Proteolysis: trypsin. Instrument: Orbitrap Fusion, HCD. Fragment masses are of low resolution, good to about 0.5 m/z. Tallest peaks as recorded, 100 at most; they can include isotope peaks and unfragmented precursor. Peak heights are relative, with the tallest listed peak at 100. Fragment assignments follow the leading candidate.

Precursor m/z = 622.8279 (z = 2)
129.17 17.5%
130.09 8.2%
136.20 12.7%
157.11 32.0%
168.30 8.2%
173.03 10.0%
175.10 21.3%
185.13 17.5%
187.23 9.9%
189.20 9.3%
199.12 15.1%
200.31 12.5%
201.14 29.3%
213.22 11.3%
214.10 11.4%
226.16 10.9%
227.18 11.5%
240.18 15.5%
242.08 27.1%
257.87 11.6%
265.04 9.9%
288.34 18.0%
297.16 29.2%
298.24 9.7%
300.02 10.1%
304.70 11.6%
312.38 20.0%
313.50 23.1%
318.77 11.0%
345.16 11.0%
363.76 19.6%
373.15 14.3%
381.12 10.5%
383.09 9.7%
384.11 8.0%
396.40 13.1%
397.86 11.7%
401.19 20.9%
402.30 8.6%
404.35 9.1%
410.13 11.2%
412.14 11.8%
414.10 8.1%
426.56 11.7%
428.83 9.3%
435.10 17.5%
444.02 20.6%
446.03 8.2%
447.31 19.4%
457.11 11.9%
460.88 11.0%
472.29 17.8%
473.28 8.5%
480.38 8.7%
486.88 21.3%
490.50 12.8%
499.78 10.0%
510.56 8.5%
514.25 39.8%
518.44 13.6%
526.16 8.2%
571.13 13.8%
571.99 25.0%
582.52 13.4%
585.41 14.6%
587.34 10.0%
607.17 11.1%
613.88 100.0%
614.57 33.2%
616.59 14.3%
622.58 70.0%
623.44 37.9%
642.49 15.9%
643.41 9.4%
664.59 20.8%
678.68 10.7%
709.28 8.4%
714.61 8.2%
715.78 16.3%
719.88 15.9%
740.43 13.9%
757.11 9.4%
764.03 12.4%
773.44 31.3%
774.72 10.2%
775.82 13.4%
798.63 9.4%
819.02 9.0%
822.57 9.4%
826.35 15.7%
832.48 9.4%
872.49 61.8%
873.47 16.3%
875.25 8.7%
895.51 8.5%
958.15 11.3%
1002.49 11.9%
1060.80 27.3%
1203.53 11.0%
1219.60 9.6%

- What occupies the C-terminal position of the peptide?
  Arginine [R].

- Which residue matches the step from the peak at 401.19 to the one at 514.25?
  The gap amounts to 113.06; the matching residue is leucine or isoleucine (L/I) at residue mass 113.08.

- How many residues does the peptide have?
  Residue count: 11.

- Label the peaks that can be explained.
  y1 +R 175.10, y3 +PE 401.19, y4 +L 514.25, y5 +Q 642.49, y6 +M 773.44, y7 +V 872.49, y10++ +LGM 587.34, b2 +AL 185.13, b3 +G 242.08, b4 +M 373.15, b5 +V 472.29, a2 157.11, a3 214.10, a4 345.16, prec-H2O++ 613.88, y7 M+1 873.47

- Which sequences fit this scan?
  ALGMVMQLPER (confident)